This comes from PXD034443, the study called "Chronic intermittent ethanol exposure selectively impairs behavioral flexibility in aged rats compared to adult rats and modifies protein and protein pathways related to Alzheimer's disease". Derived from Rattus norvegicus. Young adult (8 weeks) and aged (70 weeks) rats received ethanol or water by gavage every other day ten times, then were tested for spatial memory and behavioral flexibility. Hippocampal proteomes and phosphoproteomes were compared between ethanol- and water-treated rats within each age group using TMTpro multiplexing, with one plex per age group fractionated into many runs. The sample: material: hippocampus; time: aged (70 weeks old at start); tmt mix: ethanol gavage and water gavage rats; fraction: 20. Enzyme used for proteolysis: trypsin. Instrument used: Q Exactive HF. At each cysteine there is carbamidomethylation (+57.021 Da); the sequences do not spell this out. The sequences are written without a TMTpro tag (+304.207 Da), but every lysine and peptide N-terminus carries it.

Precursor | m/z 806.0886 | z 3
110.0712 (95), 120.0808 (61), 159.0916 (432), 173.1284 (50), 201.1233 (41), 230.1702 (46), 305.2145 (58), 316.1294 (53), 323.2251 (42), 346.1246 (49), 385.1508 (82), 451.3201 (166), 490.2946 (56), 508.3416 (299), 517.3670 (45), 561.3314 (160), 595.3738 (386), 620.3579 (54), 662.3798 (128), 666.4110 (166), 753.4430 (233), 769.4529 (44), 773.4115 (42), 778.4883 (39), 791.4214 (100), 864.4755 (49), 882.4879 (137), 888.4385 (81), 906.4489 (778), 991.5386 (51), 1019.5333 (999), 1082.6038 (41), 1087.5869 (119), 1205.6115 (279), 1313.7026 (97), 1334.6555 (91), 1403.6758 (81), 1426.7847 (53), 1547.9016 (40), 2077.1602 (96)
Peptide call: NAATEDLWESLESASGK
P(correct): 99%
Modifications: only the fixed ones; Elemental formula: C92[13C]14H168N22[15N]4O37; Error: +1.0 ppm; Cleavages seen: 14 of 16; Protein: Aminopeptidase (Npepps, F1M9V7); Organism: Rattus norvegicus; Stretches of unproven order: N1-A2, S10-L11
Peak labels: 1019.5333 (b7+) | 906.4489 (b6+) | 159.0916 (W immonium) | 595.3738 (y3+) | 508.3416 (y2+) | 1205.6115 (b8+) | 753.4430 (y5+) | 451.3201 (y1+) | 666.4110 (y4+) | 561.3314 (b3+) | 882.4879 (y6+) | 662.3798 (b4+) | 791.4214 (b5+) | 1334.6555 (b9+) | 888.4385 (b6-H2O+) | 1403.6758 (b10-H2O+) | 305.2145 (cleaved tag) | 490.2946 (b2+) | 316.1294 (internal WE) | 991.5386 (a7+) | 173.1284 (internal SL-CO) | 864.4755 (y6-H2O+) | 346.1246 (internal TED) | 773.4115 (b5-H2O+) | 1082.6038 (y8+) | 201.1233 (internal SL)